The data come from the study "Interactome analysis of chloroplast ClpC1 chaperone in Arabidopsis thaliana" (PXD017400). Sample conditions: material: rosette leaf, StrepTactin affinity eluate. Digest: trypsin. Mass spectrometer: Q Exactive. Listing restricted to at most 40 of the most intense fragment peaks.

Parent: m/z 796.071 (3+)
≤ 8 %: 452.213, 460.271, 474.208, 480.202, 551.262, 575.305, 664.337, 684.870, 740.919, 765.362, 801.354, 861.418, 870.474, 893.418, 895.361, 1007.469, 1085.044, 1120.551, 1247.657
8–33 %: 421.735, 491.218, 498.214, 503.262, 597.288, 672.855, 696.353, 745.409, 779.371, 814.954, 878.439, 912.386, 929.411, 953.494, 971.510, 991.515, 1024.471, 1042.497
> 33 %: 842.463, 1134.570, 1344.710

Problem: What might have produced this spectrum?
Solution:
1. INAWNSDQLPIYEPGLDDVVK (near certain)

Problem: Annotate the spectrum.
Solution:
421.735  y_8^2
575.305  y_5
597.288  int. PGLDDV
664.337  y_12-NH3^2
672.855  y_12^2
745.409  y_7
801.354  b_7
842.463  y_8
912.386  b_8-NH3
929.411  b_8
953.494  y_9-H2O
971.510  y_9
1042.497  b_9
1134.570  y_10
1247.657  y_11
1344.710  y_12